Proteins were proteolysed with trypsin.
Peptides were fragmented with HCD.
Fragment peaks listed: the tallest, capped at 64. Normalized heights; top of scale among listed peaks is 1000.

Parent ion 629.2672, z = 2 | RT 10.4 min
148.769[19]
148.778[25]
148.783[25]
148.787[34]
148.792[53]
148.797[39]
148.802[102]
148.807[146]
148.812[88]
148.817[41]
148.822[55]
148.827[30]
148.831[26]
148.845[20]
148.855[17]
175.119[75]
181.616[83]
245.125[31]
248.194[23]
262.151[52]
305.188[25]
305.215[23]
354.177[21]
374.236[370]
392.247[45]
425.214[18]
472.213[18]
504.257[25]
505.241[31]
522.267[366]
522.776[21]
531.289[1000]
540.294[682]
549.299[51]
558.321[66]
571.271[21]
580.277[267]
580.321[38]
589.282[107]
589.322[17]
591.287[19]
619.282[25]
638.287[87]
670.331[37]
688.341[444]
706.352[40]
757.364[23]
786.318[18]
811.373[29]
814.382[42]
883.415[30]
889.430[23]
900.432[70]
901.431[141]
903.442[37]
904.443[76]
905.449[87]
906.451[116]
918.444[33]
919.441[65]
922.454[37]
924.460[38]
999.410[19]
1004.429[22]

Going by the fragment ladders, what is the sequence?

Precursor m/z 629.2672 at 2+ works out to 1256.520 Da neutral mass.

Beginning at water plus a proton (19.018), read the y ions from the C-terminus:
y1 175.119: +156.101 = R
y2 262.151: +87.032 = S
y3 425.214: +163.063 = Y
y4 522.267: +97.053 = P
y? 786.318: +264.051 = a stretch of undetermined residues
MH+ exceeds the last y ion by 471.21, corresponding to S(+79.97) with the terminal +304.21

Sequence with mass gaps: [+304.2071]-S[+79.9663][264.051]PYSR.

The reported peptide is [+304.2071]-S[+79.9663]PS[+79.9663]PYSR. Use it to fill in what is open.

Gap 264.051 -> PS[+79.9663] (264.051)
Whole peptide: calculated 1256.516 Da, measured 1256.520.

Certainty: almost certain
Ion assignments: 175.119 y1; 262.151 y2; 425.214 y3; 522.267 y4; 786.318 y6; 472.213 b1; 245.125 y2-NH3; 504.257 y4-H2O; 505.241 y4-NH3; 591.287 y5-H3PO4; 688.341 y6-H3PO4; 638.287 b3-H3PO4; 580.277 prec-H3PO4²⁺; 305.215 tag ion